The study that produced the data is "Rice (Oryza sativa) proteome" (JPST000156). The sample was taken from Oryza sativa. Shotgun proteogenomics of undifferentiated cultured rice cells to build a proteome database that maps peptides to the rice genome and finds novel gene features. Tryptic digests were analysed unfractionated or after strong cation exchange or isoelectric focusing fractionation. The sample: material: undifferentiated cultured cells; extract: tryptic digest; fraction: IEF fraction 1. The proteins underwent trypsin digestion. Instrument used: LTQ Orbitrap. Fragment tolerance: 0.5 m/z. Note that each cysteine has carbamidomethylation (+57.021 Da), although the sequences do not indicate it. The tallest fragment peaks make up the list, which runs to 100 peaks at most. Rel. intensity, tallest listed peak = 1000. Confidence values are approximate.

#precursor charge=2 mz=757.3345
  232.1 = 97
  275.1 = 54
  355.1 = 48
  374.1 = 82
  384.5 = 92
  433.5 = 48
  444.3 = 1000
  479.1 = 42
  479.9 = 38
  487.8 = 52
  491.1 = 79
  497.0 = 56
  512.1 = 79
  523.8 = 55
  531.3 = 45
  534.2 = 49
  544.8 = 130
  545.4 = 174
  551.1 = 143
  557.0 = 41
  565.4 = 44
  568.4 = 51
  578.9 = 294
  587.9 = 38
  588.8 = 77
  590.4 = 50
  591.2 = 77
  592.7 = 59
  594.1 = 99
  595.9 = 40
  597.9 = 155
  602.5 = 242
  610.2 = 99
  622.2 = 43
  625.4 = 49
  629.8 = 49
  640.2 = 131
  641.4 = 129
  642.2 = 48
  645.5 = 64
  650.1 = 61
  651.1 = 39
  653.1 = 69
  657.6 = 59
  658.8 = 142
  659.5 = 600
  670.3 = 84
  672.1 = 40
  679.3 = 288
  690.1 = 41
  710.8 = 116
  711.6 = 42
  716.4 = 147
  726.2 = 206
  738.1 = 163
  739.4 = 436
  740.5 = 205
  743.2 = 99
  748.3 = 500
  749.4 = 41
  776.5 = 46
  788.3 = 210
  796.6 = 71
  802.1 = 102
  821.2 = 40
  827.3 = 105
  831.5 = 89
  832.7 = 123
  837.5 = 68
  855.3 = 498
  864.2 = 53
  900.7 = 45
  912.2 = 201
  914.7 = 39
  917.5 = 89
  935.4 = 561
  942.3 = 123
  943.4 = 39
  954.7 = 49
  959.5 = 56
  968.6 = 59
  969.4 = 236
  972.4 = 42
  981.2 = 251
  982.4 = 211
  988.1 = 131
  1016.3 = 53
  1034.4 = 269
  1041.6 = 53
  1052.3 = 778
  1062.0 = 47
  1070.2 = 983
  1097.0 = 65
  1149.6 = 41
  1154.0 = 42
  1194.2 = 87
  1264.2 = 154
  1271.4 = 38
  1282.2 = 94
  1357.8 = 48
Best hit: GVYCVFEGGTPDGR, 99%
Elemental formula: C65H96N18O22S; Precursor error: -8.1 ppm; Bond coverage: 10 of 13; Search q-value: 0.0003; From protein: Alpha-amylase isozyme 3E (AMY1.4, P27934); Location: 127-140; Organism: Oryza sativa; Observed mass: 1512.654 Da
Labelled peaks: 444.3 y4, 1070.2 b10, 1052.3 b10-H2O, 659.5 y7, 935.4 y9, 748.3 parent-H2O++, 855.3 b7, 679.3 y12++, 1034.4 y10, 969.4 b9, 788.3 y8, 726.2 b6, 912.2 b8, 545.4 y5, 597.9 y11++, 551.1 a5, 827.3 a7, 232.1 y2, 1149.6 b11-H2O